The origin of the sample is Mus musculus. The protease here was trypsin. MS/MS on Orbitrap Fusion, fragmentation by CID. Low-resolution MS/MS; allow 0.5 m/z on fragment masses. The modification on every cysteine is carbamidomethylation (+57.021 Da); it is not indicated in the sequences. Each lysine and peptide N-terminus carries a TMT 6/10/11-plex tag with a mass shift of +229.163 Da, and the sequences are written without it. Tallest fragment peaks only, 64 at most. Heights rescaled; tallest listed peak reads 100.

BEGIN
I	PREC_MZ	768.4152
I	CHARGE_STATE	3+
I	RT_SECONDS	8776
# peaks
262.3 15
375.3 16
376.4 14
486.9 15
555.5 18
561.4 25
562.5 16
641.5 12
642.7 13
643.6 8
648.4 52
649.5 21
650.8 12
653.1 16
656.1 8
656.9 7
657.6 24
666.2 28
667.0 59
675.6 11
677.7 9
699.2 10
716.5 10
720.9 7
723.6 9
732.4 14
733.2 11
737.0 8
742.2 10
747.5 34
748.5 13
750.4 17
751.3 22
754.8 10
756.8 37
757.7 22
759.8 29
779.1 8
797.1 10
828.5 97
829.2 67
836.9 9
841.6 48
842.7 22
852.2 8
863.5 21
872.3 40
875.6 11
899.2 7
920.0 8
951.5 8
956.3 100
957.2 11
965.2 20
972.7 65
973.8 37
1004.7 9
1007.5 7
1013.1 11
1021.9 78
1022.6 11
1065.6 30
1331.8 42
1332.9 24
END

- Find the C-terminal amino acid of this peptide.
  Arginine, written R.

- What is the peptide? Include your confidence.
  LLVTGQMPTEEQVSWLSR, secure, 99%

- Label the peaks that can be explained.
  956.3 [b15-H2O++] | 828.5 [b13++] | 1021.9 [b16++] | 972.7 [b7] | 648.4 [y5] | 841.6 [b6] | 1331.8 [y11] | 872.3 [b14++] | 973.8 [b7 13C] | 747.5 [y6] | 561.4 [y4] | 1332.9 [y11 13C] | 842.7 [b6 13C] | 649.5 [y5 13C] | 965.2 [b15++] | 555.5 [b3] | 375.3 [y3] | 262.3 [y2] | 748.5 [y6 13C] | 641.5 [b10-H2O++] | 875.6 [y7] | 1004.7 [y8] | 779.1 [b12++]

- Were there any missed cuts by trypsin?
  It has none.